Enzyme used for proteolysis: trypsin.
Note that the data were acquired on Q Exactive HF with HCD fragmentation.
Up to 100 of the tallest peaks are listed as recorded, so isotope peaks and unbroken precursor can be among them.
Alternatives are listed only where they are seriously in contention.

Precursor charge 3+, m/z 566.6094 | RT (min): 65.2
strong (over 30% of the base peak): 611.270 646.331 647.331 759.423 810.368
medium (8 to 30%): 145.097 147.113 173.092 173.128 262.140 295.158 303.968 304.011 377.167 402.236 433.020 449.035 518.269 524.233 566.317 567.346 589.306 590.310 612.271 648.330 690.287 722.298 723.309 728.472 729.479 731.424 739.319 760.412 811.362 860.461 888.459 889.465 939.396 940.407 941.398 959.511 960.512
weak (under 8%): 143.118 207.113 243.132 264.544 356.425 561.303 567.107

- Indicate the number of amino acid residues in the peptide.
  A total of 15 residues.

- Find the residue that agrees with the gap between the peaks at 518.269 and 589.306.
  Observed 71.037, residue mass 71.037, matched to alanine (A).

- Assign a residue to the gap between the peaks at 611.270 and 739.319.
  gap=128.049; residue=glutamine (Q); residue mass=128.059

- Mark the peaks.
  147.11: y1, 262.14: y2, 377.17: y3, 524.23: y4, 611.27: y5, 739.32: y6, 810.37: y7, 939.40: y8, 518.27: b4, 589.31: b5, 295.16: b5^2, 646.33: b6, 759.42: b7, 888.46: b8, 959.51: b9, 722.30: y6-17, 731.42: a7, 860.46: a8, 243.13: LE internal, 590.31: b5 M+1, 612.27: y5 M+1, 647.33: b6 M+1, 648.33: b6 M+2, 889.47: b8 M+1, 940.41: y8 M+1, 960.51: b9 M+1

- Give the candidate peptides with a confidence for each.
  RDFVAGLEAQSFDDK
Estimated probability: 0.99